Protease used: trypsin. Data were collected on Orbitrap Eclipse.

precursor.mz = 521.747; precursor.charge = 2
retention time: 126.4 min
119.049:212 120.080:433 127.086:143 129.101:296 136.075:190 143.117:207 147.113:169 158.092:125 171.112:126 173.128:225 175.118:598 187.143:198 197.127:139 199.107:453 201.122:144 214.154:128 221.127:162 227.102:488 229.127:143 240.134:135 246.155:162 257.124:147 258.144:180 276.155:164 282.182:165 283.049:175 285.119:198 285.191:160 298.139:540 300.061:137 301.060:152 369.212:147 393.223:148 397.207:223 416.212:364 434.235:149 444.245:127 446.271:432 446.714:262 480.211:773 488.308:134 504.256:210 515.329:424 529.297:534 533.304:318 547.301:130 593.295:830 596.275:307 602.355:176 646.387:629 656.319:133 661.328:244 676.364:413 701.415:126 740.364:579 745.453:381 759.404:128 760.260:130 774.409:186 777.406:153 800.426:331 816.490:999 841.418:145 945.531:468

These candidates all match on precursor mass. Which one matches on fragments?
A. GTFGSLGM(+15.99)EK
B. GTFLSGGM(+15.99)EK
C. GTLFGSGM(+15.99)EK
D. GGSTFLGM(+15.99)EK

(D)

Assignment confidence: very strong, 99%
Fragment ions:
m/z 120.080: imm(F)
m/z 129.101: y1-H2O
m/z 147.113: y1
m/z 258.144: y2-H2O
m/z 276.155: y2
m/z 285.119: b4-H2O
m/z 416.212: y4-CH4SO
m/z 480.211: y4
m/z 529.297: y5-CH4SO
m/z 593.295: y5
m/z 676.364: y6-CH4SO
m/z 740.364: y6
m/z 841.418: y7